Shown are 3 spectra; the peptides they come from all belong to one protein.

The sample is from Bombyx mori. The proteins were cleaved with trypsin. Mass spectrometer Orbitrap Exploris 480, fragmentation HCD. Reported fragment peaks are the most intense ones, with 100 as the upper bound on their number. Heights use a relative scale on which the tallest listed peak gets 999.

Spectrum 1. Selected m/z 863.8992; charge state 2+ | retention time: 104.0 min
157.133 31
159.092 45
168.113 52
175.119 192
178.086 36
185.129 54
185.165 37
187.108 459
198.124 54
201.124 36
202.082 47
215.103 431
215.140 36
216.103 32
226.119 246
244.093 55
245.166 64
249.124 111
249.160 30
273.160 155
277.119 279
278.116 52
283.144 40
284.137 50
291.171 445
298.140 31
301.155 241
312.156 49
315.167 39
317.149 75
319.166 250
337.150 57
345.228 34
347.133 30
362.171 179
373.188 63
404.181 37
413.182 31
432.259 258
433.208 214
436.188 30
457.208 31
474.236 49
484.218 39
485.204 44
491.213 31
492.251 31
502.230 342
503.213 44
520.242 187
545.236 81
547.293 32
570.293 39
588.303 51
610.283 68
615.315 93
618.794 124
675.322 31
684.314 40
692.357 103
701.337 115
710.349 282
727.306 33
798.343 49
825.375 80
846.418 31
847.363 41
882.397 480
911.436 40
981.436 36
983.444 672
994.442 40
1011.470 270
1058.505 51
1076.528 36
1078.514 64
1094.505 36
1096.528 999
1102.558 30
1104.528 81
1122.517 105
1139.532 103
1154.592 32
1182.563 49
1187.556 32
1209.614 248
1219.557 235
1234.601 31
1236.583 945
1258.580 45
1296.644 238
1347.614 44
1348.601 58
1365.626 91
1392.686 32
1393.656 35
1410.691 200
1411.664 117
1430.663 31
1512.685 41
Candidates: {"DVFEPQFYRPWEN": "very strong, 99%"}
Fragment matches:
545.236: y4
701.337: y5
1011.470: y7
1139.532: y8
1236.583: y9
618.794: y9++
1365.626: y10
1512.685: y11
215.103: b2
362.171: b3
491.213: b4
1182.563: b9
244.093: y2-H2O
684.314: y5-NH3
994.442: y7-NH3
1219.557: y9-NH3
610.283: y9-NH3++
1347.614: y10-H2O
1348.601: y10-NH3
187.108: a2
373.188: internal PQF
413.182: internal PWE
502.230: internal FEPQ
692.357: internal PQFYR
159.092: imm(W)

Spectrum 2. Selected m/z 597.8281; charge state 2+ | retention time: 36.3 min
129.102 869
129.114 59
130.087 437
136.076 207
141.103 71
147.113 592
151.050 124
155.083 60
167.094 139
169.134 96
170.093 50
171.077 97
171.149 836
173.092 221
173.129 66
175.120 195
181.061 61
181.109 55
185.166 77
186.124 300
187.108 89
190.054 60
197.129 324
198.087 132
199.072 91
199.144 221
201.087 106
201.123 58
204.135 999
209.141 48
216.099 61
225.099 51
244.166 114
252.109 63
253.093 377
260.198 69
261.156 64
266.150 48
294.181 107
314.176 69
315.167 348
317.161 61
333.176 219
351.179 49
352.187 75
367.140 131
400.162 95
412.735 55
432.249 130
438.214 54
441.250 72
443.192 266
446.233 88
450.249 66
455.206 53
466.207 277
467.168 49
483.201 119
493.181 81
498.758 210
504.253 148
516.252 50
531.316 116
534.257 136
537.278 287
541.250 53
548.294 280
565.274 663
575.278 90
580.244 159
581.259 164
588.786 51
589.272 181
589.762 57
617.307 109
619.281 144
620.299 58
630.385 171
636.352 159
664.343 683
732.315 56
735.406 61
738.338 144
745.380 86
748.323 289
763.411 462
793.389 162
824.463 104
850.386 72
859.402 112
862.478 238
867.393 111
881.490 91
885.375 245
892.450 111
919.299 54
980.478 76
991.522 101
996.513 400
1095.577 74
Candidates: {"VVDGH(cam)VVVEGK": "strong, 90%"}
Fragment matches:
147.113: y1
204.135: y2
333.176: y3
432.249: y4
531.316: y5
630.385: y6
824.463: y7
412.735: y7++
881.490: y8
441.250: y8++
996.513: y9
498.758: y9++
1095.577: y10
548.294: y10++
199.144: b2
314.176: b3
565.274: b5
664.343: b6
763.411: b7
862.478: b8
991.522: b9
129.102: y1-H2O
130.087: y1-NH3
186.124: y2-H2O
187.108: y2-NH3
315.167: y3-H2O
171.149: a2
537.278: a5
636.352: a6
252.109: internal GH(cam)
351.179: internal GH(cam)V
367.140: internal DGH(cam)
450.249: internal GH(cam)VV
466.207: internal VDGH(cam)

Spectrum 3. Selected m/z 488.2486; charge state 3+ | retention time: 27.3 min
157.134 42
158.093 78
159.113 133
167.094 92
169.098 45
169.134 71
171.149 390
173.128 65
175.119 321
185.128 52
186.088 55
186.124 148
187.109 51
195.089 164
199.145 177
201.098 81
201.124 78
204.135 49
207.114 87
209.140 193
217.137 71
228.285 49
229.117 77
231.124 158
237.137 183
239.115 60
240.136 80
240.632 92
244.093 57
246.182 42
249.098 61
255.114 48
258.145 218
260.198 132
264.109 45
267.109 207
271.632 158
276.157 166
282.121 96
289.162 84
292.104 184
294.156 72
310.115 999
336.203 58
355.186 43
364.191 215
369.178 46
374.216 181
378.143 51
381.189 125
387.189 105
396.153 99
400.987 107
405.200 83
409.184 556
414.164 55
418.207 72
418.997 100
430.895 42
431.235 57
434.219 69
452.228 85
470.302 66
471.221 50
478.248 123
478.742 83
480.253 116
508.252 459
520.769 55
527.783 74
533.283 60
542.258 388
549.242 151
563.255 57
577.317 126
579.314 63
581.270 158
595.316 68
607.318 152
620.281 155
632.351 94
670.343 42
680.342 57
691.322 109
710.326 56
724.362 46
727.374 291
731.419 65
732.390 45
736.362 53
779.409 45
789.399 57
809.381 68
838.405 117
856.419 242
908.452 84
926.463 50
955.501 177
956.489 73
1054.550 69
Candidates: {"DGHVVVEGKHEEK": "very strong, 99%"}
Fragment matches:
276.157: y2
405.200: y3
542.258: y4
271.632: y4++
727.374: y6
364.191: y6++
856.419: y7
478.248: y8++
1054.550: y9
527.783: y9++
577.317: y10++
310.115: b3
409.184: b4
508.252: b5
607.318: b6
736.362: b7
258.145: y2-H2O
387.189: y3-H2O
355.186: y6-H2O++
838.405: y7-H2O
292.104: b3-H2O
520.769: b10-H2O++
282.121: a3
381.189: a4
167.094: internal GH-CO
171.149: internal VV-CO
186.124: internal GK
195.089: internal GH
199.145: internal VV
201.124: internal VE-CO
209.140: internal HV-CO
229.117: internal VE
237.137: internal HV
239.115: internal HE-CO
249.098: internal HE-H2O
267.109: internal HE
294.156: internal GHV
336.203: internal HVV
378.143: internal HEE-H2O
396.153: internal HEE
452.228: internal EGKH

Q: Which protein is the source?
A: SHSP domain-containing protein (101736652, A0A8R1WFA8).

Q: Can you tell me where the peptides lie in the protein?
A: DVFEPQFYRPWEN (52-64), VVDGHVVVEGK (120-130), DGHVVVEGKHEEK (122-134).

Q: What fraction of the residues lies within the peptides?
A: Coverage: 28 of 210 residues, 13%.